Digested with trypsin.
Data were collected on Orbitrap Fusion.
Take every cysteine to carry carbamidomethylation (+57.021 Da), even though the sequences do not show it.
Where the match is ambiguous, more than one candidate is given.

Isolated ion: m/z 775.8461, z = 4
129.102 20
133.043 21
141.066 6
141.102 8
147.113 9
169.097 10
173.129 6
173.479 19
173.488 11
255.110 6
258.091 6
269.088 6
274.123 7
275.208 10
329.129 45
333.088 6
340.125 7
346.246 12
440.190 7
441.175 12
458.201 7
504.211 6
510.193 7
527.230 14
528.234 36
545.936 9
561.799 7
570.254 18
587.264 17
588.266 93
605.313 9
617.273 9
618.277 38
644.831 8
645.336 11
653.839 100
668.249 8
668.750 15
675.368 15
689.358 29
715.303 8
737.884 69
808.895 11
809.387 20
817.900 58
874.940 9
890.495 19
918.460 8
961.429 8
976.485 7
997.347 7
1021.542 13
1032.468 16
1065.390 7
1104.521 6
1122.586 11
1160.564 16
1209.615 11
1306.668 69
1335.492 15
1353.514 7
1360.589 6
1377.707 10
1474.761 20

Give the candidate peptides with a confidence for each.
GGAGNTSTSCGDSNSICPAPSTMSKAEEAKK
Probability correct: 99%
Alternative assignments: none close

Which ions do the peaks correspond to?
129.102 y1-H2O+, 133.043 immonium C(cam), 141.102 int PA-CO, 147.113 y1+, 169.097 int PA, 258.091 int CP, 274.123 int IC, 275.208 y2+, 329.129 int CPA, 333.088 int CGD, 340.125 b5-NH3+, 346.246 y3+, 440.190 b6-H2O+, 441.175 b6-NH3+, 458.201 b6+, 504.211 int PSTMS, 561.799 y10++, 605.313 y11++, 644.831 y12-H2O++, 645.336 y12-H2O++ M+1, 653.839 y12++, 675.368 y6+, 689.358 y13++, 715.303 b9-H2O+, 737.884 y14++, 808.895 y15-H2O++, 809.387 y15-NH3++, 817.900 y15++, 890.495 y8+, 1021.542 y9+, 1065.390 b12+, 1104.521 y21++, 1122.586 y10+, 1209.615 y11+, 1306.668 y12+, 1335.492 b15-H2O+, 1377.707 y13+, 1474.761 y14+

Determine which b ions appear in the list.
b6 and b12.

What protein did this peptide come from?
Ribose-5-phosphate isomerase (RPIA, P49247), residues 53 to 83.

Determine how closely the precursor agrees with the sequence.
Computed m/z 775.8459, giving +0.3 ppm error.

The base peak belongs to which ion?
The identity of the m/z 653.839 peak is y12++: the last 12 residues (PSTMSKAEEAKK), charge 2+.